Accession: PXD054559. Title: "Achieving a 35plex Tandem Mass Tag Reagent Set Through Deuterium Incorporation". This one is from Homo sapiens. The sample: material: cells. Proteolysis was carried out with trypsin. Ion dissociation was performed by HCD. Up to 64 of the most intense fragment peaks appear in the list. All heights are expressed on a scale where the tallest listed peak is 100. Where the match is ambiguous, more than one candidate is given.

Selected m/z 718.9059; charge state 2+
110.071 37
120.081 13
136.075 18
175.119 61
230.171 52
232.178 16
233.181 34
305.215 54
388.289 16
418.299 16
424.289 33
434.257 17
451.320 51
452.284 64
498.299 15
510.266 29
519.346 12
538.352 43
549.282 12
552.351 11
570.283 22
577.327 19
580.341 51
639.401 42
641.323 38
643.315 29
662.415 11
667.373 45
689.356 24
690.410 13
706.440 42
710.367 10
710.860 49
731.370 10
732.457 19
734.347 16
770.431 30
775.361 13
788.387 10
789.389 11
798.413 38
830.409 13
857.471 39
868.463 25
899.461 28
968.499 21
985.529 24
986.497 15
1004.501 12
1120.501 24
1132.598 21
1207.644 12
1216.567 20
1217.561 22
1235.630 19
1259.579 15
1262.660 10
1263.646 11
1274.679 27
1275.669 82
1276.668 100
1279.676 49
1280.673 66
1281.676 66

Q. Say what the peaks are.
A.
451.320,y1 +K(tmtpro)
538.352,y2 +S
639.401,y3 +T
857.471,y5 +SM
985.529,y6 +Q
452.284,b1 +(tmtpro)-F
580.341,b2 +Q
667.373,b3 +S
798.413,b4 +M
899.461,b5 +T
986.497,b6 +S
424.289,a1
552.351,a2
120.081,immonium F
305.215,cleaved tag

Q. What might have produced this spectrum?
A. (tmtpro)-FQSMTSK(tmtpro) [very high]